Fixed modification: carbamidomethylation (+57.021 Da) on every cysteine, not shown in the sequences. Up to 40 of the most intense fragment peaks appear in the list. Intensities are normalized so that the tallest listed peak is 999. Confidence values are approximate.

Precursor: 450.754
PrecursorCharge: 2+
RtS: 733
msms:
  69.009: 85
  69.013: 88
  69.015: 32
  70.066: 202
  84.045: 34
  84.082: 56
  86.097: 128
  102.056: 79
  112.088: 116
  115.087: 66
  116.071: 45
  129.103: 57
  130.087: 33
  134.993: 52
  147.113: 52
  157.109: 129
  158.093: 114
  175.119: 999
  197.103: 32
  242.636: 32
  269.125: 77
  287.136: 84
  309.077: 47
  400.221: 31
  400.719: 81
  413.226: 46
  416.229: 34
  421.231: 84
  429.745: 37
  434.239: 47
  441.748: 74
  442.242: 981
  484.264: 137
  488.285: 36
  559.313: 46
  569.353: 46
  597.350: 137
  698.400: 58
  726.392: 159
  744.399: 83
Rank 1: RGQAALER
Certainty: 0.99
Modified residues: none; Calculated monoisotopic mass: 899.4937 Da; Cleavages seen: 5 of 7; Observed mass: 899.493 Da; Residues whose order the peaks leave open: G2-A4
Fragment assignments: 175.119 y1, 442.242 p-NH3^2, 726.392 b7, 597.350 b6, 484.264 b5, 157.109 y1-H2O, 86.097 L/I immonium, 112.088 R-NH3 immonium, 158.093 y1-NH3, 287.136 y2-NH3, 744.399 y7, 102.056 E immonium, 441.748 p-H2O^2, 698.400 a7, 413.226 b4, 569.353 a6, 488.285 y4, 84.045 E-H2O immonium, 197.103 b2-NH3, 242.636 b5^2, 400.221 y3-NH3

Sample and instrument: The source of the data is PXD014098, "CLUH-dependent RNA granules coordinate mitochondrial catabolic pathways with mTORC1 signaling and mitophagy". The analysed material came from Mus musculus. The sample: material: primary hepatocytes; genotype: liver-specific Cluh knockout. Cleaved with trypsin. Instrument: Q Exactive; fragmentation: HCD.